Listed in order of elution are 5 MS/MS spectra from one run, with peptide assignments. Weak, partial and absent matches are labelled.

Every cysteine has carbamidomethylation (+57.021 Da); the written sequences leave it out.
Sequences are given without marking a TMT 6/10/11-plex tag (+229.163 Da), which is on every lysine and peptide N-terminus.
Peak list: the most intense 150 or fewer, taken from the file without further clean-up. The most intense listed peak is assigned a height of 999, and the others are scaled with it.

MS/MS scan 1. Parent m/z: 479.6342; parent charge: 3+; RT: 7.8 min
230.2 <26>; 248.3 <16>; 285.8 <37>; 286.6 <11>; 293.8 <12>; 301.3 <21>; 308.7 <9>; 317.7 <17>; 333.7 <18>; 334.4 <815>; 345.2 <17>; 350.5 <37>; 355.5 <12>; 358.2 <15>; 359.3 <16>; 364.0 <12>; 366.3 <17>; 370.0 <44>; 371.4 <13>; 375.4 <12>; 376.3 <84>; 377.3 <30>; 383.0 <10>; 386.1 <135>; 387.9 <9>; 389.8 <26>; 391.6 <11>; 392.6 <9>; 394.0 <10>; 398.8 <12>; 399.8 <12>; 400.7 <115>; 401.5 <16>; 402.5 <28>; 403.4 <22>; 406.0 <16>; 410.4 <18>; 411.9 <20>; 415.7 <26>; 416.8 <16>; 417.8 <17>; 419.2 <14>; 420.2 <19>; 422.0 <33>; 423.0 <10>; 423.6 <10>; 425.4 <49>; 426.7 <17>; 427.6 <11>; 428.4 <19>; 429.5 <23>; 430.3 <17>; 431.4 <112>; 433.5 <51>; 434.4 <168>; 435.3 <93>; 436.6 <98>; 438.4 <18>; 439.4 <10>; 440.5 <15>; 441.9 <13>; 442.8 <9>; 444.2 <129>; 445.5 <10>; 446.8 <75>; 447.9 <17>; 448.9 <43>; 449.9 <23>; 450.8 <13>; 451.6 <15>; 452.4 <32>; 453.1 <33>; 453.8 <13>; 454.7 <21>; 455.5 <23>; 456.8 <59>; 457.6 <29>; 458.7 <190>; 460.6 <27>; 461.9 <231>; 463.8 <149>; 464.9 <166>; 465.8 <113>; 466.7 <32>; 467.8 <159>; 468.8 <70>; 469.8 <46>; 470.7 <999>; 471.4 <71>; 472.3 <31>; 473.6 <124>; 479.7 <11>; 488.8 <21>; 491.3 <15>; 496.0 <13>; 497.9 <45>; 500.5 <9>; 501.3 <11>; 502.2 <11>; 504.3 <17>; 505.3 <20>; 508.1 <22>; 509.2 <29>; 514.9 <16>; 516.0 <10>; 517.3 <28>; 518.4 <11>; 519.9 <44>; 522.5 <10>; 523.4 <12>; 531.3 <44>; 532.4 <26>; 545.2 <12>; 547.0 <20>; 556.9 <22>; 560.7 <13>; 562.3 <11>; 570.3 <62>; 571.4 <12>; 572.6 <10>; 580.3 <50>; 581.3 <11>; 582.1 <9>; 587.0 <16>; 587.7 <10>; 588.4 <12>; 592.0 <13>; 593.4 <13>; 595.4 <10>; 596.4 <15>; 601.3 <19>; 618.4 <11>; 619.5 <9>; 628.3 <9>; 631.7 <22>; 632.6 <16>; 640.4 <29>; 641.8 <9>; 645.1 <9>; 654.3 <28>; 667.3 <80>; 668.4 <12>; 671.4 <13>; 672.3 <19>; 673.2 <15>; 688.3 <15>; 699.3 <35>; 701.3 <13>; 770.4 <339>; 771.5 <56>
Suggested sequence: GTTPLAPPPK (confidence 99%)
Error: +0.2 ppm
Bond coverage: 4 of 9
Observed mass: 1435.881 Da
Peak labels:
334.4 y4^2+
376.3 y1
377.3 y1 isotope
386.1 b6^2+
434.4 b7^2+
570.3 y3
571.4 y3 isotope
667.3 y4
668.4 y4 isotope
699.3 b5
770.4 b6
771.5 b6 isotope

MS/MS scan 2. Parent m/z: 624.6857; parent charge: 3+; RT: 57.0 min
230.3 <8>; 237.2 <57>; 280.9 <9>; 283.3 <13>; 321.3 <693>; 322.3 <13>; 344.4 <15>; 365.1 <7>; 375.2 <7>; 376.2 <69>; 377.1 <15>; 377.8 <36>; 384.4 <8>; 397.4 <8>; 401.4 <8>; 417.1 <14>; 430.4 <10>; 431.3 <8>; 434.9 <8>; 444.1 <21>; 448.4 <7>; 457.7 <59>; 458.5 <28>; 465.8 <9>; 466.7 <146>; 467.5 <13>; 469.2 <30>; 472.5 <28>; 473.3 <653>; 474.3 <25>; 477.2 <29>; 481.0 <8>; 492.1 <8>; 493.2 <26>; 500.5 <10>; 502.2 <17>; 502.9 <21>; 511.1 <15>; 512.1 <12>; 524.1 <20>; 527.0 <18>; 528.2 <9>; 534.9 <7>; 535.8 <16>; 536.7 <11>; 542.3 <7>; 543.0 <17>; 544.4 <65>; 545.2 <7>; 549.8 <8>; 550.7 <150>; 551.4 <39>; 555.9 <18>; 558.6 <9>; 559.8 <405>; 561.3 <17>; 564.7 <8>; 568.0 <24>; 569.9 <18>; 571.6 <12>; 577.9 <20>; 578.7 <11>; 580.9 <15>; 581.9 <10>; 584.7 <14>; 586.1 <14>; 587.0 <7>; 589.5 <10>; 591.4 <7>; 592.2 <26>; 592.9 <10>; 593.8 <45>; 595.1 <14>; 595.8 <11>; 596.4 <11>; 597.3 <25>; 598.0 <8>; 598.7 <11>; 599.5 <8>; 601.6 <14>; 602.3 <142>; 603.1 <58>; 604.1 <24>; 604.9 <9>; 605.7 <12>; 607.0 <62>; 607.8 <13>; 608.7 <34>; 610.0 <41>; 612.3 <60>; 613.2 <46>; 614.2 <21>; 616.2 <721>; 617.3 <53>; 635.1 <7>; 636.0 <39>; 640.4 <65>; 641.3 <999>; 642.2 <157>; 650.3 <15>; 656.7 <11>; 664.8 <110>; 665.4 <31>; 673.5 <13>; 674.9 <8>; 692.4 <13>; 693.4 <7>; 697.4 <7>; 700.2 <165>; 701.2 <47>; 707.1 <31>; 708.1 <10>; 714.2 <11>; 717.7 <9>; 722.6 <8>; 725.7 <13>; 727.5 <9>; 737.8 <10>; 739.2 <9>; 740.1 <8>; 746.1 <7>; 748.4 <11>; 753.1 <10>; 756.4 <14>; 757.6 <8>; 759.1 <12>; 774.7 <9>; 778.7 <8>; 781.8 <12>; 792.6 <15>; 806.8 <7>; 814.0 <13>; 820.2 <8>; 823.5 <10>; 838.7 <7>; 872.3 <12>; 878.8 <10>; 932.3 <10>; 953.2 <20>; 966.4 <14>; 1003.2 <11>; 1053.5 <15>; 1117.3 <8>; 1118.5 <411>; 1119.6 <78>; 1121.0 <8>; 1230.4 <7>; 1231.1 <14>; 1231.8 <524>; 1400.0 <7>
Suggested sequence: AWNIW[Dioxidation]ADIPAPK (confidence 85%)
Error: +0.3 ppm
Bond coverage: 6 of 11
Observed mass: 1871.035 Da
Peak labels:
237.2 y2^2+
321.3 y4^2+
376.2 y1
377.1 y1 isotope
377.8 y5^2+
466.7 b5^2+
469.2 b2-H2O
473.3 y2
474.3 y2 isotope
493.2 b6-H2O^2+
544.4 y3
550.7 b7-H2O^2+
559.8 b7^2+
616.2 b8^2+
641.3 y4
642.2 y4 isotope
664.8 b9^2+
700.2 b10^2+
1118.5 b7
1119.6 b7 isotope

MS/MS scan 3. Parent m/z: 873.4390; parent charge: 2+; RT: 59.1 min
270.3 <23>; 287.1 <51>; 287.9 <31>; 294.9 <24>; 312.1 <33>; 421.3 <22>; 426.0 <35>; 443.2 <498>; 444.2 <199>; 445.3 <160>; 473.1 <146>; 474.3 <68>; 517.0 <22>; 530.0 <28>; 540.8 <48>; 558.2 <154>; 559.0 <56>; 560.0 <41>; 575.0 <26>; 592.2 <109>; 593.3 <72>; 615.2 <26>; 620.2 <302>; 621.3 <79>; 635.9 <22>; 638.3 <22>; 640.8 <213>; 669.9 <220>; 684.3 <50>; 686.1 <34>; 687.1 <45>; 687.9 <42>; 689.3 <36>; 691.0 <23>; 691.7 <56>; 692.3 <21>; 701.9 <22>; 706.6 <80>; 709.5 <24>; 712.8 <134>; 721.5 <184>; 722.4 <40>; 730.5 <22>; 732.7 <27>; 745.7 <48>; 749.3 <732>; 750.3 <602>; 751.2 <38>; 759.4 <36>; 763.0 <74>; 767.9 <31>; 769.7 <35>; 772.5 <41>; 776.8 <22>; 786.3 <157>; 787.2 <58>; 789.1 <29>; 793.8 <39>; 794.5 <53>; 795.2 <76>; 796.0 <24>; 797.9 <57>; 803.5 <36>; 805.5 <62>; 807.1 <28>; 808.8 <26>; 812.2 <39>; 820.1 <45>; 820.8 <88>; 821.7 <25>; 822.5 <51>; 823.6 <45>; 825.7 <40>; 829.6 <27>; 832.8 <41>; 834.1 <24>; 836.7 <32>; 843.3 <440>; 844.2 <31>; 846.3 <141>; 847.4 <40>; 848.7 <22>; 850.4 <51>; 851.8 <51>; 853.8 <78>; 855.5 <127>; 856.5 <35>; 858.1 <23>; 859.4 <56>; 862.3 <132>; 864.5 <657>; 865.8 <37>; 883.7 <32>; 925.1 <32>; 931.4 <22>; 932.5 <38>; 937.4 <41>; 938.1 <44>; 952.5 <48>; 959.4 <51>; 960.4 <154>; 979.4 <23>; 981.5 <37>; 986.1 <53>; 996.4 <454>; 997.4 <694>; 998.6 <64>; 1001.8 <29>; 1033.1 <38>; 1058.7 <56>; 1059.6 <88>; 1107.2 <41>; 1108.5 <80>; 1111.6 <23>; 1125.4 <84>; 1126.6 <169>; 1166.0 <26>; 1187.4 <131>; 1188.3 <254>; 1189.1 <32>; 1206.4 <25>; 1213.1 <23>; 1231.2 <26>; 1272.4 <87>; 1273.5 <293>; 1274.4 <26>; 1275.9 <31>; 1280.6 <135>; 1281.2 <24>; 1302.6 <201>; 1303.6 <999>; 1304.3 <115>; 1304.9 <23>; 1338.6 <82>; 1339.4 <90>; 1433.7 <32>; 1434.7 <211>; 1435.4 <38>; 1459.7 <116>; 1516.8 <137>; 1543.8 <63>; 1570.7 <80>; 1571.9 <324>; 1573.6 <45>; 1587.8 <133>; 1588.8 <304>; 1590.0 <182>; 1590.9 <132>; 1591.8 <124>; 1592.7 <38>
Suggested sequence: GWFEPIVEDMHR at M+1 (confidence 99%)
Bond coverage: 11 of 11
Observed mass: 1744.863 Da (M+1 peak)
Peak labels:
287.1 b1
312.1 y2
443.2 y3
444.2 y3 isotope
473.1 b2
558.2 y4
559.0 y4 isotope
592.2 a3
620.2 b3
621.3 b3 isotope
687.1 y5
749.3 b4
786.3 y6
787.2 y6 isotope
846.3 b5
847.4 b5 isotope
959.4 b6
979.4 y8-NH3
996.4 y8
1058.7 b7
1108.5 y9-NH3
1125.4 y9
1187.4 b8
1272.4 y10
1302.6 b9
1433.7 b10
1570.7 b11

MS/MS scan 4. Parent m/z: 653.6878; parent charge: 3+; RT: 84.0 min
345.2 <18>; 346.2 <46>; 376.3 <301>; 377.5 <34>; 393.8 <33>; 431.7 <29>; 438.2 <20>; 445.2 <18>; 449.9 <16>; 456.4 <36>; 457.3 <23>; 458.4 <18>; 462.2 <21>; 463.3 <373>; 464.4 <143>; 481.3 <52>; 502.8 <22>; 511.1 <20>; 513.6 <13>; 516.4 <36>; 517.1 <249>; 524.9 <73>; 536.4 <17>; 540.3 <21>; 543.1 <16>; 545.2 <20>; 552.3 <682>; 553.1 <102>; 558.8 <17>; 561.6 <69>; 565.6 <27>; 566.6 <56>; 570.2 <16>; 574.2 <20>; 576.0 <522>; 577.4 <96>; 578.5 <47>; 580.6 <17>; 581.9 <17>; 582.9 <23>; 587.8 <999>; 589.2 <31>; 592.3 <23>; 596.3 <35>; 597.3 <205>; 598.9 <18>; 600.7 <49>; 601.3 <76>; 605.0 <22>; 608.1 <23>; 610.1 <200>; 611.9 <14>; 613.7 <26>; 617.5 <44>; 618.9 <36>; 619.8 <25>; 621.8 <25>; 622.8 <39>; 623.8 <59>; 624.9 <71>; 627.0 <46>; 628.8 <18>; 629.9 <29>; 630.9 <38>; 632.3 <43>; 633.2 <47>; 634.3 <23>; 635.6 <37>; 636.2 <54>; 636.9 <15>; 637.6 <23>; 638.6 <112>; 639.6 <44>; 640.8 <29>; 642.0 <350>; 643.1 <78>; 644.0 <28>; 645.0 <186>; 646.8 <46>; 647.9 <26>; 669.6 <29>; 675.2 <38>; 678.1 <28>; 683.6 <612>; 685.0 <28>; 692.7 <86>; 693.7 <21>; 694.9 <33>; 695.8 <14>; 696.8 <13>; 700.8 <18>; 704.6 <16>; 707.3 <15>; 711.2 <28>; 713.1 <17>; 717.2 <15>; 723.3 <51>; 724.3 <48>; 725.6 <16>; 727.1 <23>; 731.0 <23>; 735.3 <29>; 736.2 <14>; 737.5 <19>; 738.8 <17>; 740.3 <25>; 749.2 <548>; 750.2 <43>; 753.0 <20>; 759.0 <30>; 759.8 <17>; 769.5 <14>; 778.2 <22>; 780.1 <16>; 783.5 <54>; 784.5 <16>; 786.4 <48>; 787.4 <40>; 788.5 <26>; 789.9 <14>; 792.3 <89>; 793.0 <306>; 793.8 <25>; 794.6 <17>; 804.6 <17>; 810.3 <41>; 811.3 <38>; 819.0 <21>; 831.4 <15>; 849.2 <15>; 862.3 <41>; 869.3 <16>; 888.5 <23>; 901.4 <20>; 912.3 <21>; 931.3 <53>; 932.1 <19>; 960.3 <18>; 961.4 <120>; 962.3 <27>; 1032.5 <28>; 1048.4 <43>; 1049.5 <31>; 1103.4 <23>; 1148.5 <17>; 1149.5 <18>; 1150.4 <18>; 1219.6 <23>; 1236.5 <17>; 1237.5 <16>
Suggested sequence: EADIQN[Deamidated]FTSFISK (confidence 90%); or EADIQ[Deamidated]NFTSFISK (confidence 5%)
Error: +0.7 ppm
Bond coverage: 5 of 12
Observed mass: 1958.042 Da
Peak labels under the best match:
376.3 y1
377.5 y1 isotope
463.3 y2
464.4 y2 isotope
587.8 y8^2+
610.1 b9-H2O^2+
683.6 b10-H2O^2+
692.7 b10^2+
749.2 b11^2+
786.4 b5
901.4 b6

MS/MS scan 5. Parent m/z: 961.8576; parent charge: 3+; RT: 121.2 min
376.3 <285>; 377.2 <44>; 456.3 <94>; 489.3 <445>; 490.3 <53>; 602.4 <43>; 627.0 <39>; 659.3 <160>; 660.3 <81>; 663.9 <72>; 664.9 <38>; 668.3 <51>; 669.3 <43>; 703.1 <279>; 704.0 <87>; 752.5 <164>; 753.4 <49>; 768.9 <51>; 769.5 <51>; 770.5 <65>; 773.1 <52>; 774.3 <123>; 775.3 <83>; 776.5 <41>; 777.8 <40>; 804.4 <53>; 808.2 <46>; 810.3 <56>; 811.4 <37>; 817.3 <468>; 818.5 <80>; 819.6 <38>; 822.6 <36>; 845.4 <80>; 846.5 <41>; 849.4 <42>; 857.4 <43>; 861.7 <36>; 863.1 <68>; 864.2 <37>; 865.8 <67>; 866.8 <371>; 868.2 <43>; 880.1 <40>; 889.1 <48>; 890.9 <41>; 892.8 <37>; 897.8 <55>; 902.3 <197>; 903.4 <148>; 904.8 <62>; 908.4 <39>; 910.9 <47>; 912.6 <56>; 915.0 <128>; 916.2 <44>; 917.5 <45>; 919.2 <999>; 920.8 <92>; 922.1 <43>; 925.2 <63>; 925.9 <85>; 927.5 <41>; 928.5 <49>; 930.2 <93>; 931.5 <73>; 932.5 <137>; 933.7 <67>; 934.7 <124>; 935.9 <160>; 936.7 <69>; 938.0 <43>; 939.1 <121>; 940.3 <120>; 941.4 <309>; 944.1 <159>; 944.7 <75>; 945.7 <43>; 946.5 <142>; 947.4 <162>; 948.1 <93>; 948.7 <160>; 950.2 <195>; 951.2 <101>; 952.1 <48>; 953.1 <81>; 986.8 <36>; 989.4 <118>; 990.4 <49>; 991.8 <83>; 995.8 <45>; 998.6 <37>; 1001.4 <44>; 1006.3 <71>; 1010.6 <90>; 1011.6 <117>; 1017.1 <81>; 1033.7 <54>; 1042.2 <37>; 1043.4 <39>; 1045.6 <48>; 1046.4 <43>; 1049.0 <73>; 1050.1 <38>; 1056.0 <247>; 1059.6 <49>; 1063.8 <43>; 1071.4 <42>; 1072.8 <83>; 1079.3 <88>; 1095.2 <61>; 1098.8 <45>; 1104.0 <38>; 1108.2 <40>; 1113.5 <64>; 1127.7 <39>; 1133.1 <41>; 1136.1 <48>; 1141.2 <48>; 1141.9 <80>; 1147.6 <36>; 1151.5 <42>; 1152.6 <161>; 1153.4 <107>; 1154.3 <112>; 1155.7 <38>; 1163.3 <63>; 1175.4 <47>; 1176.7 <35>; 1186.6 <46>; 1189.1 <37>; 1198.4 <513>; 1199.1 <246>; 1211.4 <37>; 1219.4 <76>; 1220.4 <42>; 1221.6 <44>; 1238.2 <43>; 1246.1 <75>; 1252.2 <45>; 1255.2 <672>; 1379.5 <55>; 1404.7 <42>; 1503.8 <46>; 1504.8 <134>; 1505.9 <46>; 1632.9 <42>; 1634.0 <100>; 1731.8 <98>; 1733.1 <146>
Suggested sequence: IITMLPSSM[Oxidation]NAVEVYSGAN[Deamidated]GILK (confidence 55%); or IITM[Oxidation]LPSSMNAVEVYSGAN[Deamidated]GILK (confidence 45%)
Observed mass: 2882.551 Da
Peak labels under the best match:
376.3 y1
377.2 y1 isotope
456.3 b2
489.3 y2
490.3 y2 isotope
602.4 y3
659.3 y4
660.3 y4 isotope
703.1 b11^2+
752.5 b12^2+
774.3 y5
817.3 b13^2+
845.4 y6
846.5 y6 isotope
866.8 b14^2+
939.1 b15-H2O^2+
941.4 y16-H2O^2+ or y16-NH3^2+
948.1 b15^2+
950.2 y16^2+
989.4 y8
990.4 y8 isotope
991.8 b16^2+
1056.0 b18^2+
1141.9 b20^2+
1152.6 y9
1153.4 y9 isotope
1198.4 b21^2+
1404.7 b11
1503.8 b12
1632.9 b13
1731.8 b14

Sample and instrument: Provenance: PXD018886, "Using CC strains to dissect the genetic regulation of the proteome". Source species: Mus musculus. The sample: material: liver; strain: Collaborative Cross inbred strains (mixed); mixed: 10 Collaborative Cross mice of both sexes plus pooled reference channel. Cleavage enzyme: trypsin. Spectra from Orbitrap Fusion Lumos, fragmentation method CID. MS2 resolution: low (0.5 m/z tolerance).